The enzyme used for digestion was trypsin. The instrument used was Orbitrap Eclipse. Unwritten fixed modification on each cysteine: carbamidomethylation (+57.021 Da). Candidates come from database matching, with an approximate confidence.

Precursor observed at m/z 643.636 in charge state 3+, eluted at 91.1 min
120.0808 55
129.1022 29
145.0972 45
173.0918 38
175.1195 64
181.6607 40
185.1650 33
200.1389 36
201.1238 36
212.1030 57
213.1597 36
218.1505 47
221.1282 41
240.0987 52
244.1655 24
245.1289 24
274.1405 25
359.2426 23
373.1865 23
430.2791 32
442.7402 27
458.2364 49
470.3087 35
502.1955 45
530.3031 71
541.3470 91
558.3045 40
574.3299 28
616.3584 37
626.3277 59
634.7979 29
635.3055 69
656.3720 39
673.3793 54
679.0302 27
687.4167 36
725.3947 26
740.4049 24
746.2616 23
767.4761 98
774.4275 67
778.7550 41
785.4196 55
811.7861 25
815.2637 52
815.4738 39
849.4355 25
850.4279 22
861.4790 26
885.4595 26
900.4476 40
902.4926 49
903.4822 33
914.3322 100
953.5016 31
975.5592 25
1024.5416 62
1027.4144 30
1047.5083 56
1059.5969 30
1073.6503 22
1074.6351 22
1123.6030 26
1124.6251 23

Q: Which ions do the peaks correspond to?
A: y1 +R = 175.12, y3 +LA = 359.24, y4 +A = 430.28, y5 +W = 616.36, y6 +G = 673.38, y7 +T = 774.43, y8 +Q = 902.49, b8 = 815.26, b9 +V = 914.33, b10 +I = 1027.41, y8-NH3 = 885.46, y8-H2O 2+ = 442.74

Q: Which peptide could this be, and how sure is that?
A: DDGMHGSDVIQTGWALAR
Confidence: very strong